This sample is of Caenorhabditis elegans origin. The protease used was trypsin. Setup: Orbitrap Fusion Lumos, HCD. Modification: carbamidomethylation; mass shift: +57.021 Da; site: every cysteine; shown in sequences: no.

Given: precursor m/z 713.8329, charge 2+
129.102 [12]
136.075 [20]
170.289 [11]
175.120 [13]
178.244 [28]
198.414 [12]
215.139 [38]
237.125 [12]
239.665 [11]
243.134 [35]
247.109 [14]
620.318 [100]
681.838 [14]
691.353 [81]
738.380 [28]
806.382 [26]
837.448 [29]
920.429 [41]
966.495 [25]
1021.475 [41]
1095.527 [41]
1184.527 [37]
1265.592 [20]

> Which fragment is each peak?
y5 = 620.318 | y6 = 691.353 | y8 = 920.429 | y9 = 1021.475 | a2 = 215.139 | y10 = 1184.527 | b2 = 243.134 | y7 = 806.382 | Imm-Y = 136.075 | y1 = 175.120

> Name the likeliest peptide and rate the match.
LEYTNDAPSNFR - 99%

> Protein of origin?
HORMA domain-containing protein (htp-1, Q20305), residues 199 to 210.

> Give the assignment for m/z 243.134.
Ion: b2. m/z: 243.134. Corresponds to the first 2 residues (LE), charge 1+.

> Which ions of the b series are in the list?
b2.